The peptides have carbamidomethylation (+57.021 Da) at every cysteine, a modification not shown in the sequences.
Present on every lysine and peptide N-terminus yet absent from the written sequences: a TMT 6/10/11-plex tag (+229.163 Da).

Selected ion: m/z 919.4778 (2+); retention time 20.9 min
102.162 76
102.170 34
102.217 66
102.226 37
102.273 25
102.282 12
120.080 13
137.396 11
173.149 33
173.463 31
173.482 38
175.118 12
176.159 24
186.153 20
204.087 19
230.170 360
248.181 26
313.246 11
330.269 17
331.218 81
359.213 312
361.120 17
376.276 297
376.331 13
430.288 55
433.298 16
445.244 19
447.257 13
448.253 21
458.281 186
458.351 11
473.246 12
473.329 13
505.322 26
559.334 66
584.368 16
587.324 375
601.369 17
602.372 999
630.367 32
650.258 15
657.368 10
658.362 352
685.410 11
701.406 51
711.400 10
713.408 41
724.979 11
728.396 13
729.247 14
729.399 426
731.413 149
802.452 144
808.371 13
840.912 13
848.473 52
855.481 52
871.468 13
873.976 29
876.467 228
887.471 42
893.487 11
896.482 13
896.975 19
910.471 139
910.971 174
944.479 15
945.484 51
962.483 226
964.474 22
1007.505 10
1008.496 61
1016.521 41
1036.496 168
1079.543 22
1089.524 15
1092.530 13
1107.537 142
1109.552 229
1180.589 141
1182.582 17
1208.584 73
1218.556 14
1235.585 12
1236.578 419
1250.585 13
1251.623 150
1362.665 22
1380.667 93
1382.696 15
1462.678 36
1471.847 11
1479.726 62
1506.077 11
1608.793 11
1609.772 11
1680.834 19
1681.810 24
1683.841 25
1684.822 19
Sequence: EVEAAFCAEPEK (firm, 99%)
Formula: C75[13C]8H130N16[15N]2O26S; Error: +4.2 ppm; Intensity explained: 83%; Bond coverage: 11 of 11; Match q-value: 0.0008; Source protein: YdbS-like PH domain-containing protein (CHLRE_01g025350v5, A0A2K3E6F2); Location: 69-80; Organism: Chlamydomonas reinhardtii; Precursor neutral mass: 1836.941 Da
Annotated peaks:
Imm-F	120.080
whole tag	230.170
a1	331.218
b1	359.213
int(CAE)	361.120
y1	376.276
a2	430.288
b2	458.281
y2	505.322
a3	559.334
b3	587.324
y3	602.372
a4	630.367
b4	658.362
a5	701.406
y4-H2O	713.408
b5	729.399
y4	731.413
y5	802.452
a6	848.473
b6	876.467
precursor-H2O^2	910.471
precursor-H2O^2 isotope	910.971
y6-H2O	944.479
y6	962.483
b7	1036.496
a8	1079.543
b8-H2O	1089.524
y7-NH3	1092.530
b8	1107.537
y7	1109.552
y8	1180.589
a9	1208.584
b9	1236.578
y9	1251.623
y10-H2O	1362.665
y10	1380.667
b11	1462.678
y11	1479.726

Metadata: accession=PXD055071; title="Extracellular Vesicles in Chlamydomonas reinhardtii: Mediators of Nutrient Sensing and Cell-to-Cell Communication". The origin of the sample is Chlamydomonas reinhardtii. Sample details: material: extracellular vesicles from culture medium. The peptides result from digestion with trypsin. Fragmentation by HCD; spectra measured on Orbitrap Fusion.